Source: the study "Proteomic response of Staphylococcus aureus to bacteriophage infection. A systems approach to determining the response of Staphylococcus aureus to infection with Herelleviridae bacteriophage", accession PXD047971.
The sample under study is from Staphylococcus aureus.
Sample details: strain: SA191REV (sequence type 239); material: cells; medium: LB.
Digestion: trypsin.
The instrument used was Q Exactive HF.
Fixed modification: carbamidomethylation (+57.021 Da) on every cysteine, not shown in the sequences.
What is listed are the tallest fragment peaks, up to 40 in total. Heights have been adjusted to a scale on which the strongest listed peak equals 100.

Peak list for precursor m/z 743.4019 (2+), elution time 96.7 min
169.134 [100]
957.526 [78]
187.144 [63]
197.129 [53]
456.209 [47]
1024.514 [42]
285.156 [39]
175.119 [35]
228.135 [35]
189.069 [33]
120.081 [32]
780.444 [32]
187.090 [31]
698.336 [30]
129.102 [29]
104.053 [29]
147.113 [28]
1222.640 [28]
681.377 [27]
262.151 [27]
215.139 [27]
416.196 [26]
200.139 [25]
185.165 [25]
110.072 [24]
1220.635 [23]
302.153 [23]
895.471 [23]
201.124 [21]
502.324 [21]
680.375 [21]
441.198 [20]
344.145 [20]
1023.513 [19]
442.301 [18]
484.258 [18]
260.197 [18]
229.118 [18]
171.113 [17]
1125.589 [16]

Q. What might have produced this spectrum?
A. MGLNLPSGVDIEIK
Estimated confidence: 99%
Runners-up: none

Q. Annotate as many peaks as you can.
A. 104.05 (immonium M), 129.10 (y1-H2O), 147.11 (y1), 189.07 (b2), 260.20 (y2), 285.16 (internal GLN), 302.15 (b3), 416.20 (b4), 456.21 (internal PSGVD), 502.32 (y4), 957.53 (y9)

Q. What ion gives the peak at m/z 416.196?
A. Ion b4 is the peak at m/z 416.196: the first 4 residues (MGLN), charge 1+.

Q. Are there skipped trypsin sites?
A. It has none.

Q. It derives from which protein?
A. Small ribosomal subunit protein uS10 (rpsJ, Q931G5), residues 88 to 101.

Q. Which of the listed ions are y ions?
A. y1, y2, y4 and y9.